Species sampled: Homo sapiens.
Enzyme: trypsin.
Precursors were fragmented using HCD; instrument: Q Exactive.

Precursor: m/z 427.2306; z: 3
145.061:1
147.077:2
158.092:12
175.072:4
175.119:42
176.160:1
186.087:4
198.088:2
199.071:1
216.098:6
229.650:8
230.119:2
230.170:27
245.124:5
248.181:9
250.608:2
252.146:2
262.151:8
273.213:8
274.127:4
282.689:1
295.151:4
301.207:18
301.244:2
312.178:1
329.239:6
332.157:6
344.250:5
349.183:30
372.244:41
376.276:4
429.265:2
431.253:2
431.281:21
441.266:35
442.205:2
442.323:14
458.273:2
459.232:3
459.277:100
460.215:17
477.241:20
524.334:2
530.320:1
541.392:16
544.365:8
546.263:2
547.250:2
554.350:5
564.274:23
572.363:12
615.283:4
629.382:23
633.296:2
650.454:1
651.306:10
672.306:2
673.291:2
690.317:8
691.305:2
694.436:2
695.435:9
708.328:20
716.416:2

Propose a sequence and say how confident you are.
{"[+229.1629]-AASLGSSQSSR": "99%"}

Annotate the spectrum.
459.277 b3 | 175.119 y1 | 372.244 b2 | 441.266 b3-18 | 349.183 y3 | 230.170 cleaved tag | 564.274 y5 | 629.382 b5 | 431.281 a3 | 708.328 y7 | 477.241 y4 | 301.207 b1 | 460.215 y4-17 | 572.363 b4 | 158.092 y1-17 | 651.306 y6 | 690.317 y7-18 | 273.213 a1 | 544.365 a4 | 262.151 y2 | 216.098 int SQ | 332.157 y3-17 | 344.250 a2 | 245.124 y2-17 | 554.350 b4-18 | 274.127 y5-17^2+ | 175.072 int SS | 459.232 y4-18 | 198.088 int SQ-18 | 147.077 int SS-28 | 230.119 y4-18^2+ | 691.305 y7-17 | 546.263 y5-18 | 716.416 b6 | 547.250 y5-17 | 633.296 y6-18 | 145.061 int GS

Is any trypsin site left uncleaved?
None were missed.

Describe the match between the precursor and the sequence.
The mass error is -2.4 ppm, as the calculated m/z is 427.2316.

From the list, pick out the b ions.
b1, b2, b3, b4, b5 and b6.

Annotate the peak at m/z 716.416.
m/z 716.416 = b6; the first 6 residues (AASLGS), charge 1+.